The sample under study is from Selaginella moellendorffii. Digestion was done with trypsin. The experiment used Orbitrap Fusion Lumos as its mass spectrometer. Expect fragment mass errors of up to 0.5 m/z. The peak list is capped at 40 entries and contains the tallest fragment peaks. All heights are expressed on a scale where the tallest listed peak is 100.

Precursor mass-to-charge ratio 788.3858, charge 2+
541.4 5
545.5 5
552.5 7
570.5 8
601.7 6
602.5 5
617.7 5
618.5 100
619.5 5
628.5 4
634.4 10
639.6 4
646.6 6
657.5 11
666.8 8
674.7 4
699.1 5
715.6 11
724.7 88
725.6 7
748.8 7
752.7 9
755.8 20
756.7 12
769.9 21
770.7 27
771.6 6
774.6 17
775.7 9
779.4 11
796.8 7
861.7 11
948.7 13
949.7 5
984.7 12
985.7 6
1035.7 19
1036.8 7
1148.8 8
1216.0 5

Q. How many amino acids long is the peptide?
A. The peptide is 17 residues long.

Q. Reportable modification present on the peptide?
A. Modifications to report: none.

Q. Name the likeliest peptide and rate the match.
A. GAPSDLSSSGATALADR 0.99

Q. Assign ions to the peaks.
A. b6 (541.4); y5 (545.5); y6 (646.6); b8 or y15-18(2+) (715.6); y15(2+) (724.7); y8 (774.6); y8 iso1 (775.7); precursor-18(2+) (779.4); y9 (861.7); y10 (948.7); y10 iso1 (949.7); y11 (1035.7); y11 iso1 (1036.8); y12 (1148.8)

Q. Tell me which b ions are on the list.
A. b6.

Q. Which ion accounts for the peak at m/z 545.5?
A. It is y5 at m/z 545.5: the last 5 residues (ALADR), charge 1+.

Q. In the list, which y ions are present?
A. y5, y6, y8, y9, y10, y11, y12 and y15.